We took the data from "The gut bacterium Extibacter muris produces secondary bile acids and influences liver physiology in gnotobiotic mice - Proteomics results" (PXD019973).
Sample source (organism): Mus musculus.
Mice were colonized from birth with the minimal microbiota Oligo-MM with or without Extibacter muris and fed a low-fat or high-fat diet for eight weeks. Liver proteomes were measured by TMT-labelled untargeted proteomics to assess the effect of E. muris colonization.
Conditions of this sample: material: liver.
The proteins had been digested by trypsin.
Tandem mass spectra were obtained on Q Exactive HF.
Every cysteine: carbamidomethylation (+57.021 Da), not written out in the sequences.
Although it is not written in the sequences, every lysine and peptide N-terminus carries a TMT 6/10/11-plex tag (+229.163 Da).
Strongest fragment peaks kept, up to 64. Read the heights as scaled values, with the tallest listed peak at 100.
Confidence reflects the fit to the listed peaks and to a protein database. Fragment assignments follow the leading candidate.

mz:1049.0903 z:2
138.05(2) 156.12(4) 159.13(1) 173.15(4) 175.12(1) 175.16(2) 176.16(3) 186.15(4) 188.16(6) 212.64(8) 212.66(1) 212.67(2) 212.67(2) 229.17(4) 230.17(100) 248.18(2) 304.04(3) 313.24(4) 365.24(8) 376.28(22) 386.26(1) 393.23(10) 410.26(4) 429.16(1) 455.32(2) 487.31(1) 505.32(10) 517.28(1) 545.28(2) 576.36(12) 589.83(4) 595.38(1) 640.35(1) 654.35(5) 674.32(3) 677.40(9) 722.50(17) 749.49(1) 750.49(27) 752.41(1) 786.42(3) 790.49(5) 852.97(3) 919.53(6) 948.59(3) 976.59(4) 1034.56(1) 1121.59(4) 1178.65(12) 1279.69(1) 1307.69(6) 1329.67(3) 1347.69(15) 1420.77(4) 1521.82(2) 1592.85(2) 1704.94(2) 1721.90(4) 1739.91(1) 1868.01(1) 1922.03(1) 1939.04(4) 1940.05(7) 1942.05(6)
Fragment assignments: 376.28 = y1; 505.32 = y2; 576.36 = y3; 677.40 = y4; 790.49 = y5; 919.53 = y6; 1034.56 = y7; 1121.59 = y8; 1347.69 = y10; 1704.94 = y11; 852.97 = y11^2; 393.23 = b1; 750.49 = b2; 976.59 = b4; 1178.65 = b6; 589.83 = b6^2; 1307.69 = b7; 654.35 = b7^2; 1420.77 = b8; 1521.82 = b9; 1592.85 = b10; 1721.90 = b11; 487.31 = y2-18; 1329.67 = y10-18; 752.41 = b9-18^2; 365.24 = a1; 722.50 = a2; 948.59 = a4; 1279.69 = a7; 429.16 = internal-PESD; 455.32 = internal-KP; 230.17 = intact tag
Proposed peptides:
  YKPESDELTAEK | secure
Mods: only the fixed ones
Chemical formula: C85[13C]12H156N17[15N]3O30
Calculated monoisotopic mass: 2096.1610 Da
Precursor mass error: +2.4 ppm
Matched intensity: 77%
Protein match: Protein disulfide-isomerase (P4hb, P09103)
Taxon: Mus musculus
Precursor neutral mass: 2096.166 Da